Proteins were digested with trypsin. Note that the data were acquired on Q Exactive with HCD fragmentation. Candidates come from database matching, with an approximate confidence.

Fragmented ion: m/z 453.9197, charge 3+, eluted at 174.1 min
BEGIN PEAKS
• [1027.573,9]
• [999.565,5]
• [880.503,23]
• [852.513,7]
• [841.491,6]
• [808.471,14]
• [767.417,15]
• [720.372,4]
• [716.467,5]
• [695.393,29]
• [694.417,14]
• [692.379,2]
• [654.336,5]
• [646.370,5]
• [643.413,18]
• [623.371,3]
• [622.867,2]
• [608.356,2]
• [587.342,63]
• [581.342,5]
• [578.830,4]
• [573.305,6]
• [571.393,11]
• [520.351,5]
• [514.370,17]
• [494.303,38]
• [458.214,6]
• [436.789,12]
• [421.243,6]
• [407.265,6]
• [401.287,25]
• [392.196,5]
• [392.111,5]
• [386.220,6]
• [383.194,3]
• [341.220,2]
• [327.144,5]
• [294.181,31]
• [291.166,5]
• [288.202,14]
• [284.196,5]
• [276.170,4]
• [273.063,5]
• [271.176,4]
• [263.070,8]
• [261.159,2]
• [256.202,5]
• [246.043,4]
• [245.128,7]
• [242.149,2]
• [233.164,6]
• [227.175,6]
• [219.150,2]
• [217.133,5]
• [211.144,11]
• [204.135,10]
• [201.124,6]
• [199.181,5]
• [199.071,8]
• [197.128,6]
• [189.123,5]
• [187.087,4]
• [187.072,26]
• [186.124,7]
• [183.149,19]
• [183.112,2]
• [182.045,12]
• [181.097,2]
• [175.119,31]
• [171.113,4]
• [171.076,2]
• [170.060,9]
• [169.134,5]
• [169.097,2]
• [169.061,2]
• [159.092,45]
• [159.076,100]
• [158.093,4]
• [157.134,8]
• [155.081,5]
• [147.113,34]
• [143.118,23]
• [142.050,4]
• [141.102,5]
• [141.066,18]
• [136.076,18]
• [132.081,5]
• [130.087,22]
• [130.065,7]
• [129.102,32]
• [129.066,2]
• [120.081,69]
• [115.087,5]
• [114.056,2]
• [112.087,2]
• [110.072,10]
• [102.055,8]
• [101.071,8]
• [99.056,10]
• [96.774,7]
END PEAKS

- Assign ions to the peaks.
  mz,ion
159.076,a2
120.081,F immonium
587.342,y9++
159.092,W immonium
494.303,y8++
147.113,y1
129.102,y1-H2O
294.181,y2
187.072,b2
130.087,y1-NH3
436.789,y7++
204.135,y3++
233.164,internal LF-CO
407.265,y3
197.128,internal PV
458.214,internal WN[+0.9840]R
227.175,internal LL
520.351,y4
199.181,internal LL-CO
716.467,y6
169.134,internal PV-CO
276.170,y2-H2O
578.830,y9-NH3++
623.371,y10++ isotope
169.061,b2-H2O
112.087,R-NH3 immonium
261.159,internal LF
622.867,y10++

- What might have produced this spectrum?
  DAWN[+0.9840]RPVLLFK
Confidence: firm, 99%

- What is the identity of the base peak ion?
  At m/z 159.076 the ion is a2, which denotes the first 2 residues (DA), charge 1+, minus CO.